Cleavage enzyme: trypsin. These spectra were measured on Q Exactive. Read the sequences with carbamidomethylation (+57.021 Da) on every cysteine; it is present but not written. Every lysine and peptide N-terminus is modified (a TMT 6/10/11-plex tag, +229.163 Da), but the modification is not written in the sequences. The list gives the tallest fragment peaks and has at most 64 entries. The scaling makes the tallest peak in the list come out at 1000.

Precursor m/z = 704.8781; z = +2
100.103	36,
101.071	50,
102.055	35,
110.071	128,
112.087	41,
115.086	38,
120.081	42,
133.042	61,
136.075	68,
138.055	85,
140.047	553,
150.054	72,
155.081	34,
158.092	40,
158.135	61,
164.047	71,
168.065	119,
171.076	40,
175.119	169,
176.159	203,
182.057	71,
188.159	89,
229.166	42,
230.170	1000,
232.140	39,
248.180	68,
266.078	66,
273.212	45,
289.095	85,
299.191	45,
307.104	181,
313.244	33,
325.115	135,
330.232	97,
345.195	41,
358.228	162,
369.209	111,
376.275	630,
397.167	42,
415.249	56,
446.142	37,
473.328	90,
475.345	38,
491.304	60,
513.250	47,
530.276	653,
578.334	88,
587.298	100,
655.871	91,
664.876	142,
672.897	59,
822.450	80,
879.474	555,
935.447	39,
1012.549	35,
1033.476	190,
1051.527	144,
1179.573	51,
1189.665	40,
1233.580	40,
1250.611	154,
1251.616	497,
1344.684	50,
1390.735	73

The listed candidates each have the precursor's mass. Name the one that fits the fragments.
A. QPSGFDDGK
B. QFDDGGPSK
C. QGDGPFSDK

Answer: C

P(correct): 0.99
Peak labels:
cleaved tag 230.17
b3+ 530.28
y1+ 376.28
y6+ 879.47
b8+ 1033.48
b1+ 358.23
y8+ 1051.53
b4+ 587.30
a1+ 330.23
y3+ 578.33
y5+ 822.45
y2+ 491.30
b2+ 415.25
Q immonium 101.07
b3-NH3+ 513.25
F immonium 120.08